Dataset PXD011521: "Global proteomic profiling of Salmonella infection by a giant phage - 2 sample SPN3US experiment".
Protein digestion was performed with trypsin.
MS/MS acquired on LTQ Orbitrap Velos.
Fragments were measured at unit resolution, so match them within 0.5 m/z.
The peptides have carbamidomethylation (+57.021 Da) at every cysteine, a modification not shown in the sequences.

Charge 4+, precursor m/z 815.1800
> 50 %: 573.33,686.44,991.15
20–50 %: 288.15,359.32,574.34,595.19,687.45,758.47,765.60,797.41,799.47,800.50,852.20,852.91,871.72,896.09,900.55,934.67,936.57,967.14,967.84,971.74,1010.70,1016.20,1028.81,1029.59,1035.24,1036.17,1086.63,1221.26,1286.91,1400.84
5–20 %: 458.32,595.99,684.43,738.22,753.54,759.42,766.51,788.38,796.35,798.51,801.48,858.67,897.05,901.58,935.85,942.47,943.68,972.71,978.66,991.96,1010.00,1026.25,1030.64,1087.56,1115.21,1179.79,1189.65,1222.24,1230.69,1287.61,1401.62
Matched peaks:
288.15 → y2 +LR
359.32 → y3 +A
458.32 → y4 +V
573.33 → y5 +D
686.44 → y6 +L
799.47 → y7 +I
900.55 → y8 +T
1086.63 → y10 +GE
1035.24 → y20++
1016.20 → y28+++
1189.65 → b10
765.60 → b14++
871.72 → b16++ +VL
971.74 → b18++ +EA
1036.17 → b19++ +E
1179.79 → b22++ +TGE
1286.91 → b24++ +TI
896.09 → b25+++ +L
1400.84 → b26++ +D
991.15 → b28+++ +VA
1221.26 → b23-H2O++
1115.21 → y21++ or b21++
574.34 → y5 isotope
687.45 → y6 isotope
901.58 → y8 isotope
1087.56 → y10 isotope
Peptide call: IVILPHKDLCPDGAVLEAETGETILDVALR - favoured; alternatively IVILPHQDLCPDGAVLEAETGETILDVALR - outside chance; alternatively IVILPHQDLCPDGAVLEAQTGETILDVALR selected as M+1 - outside chance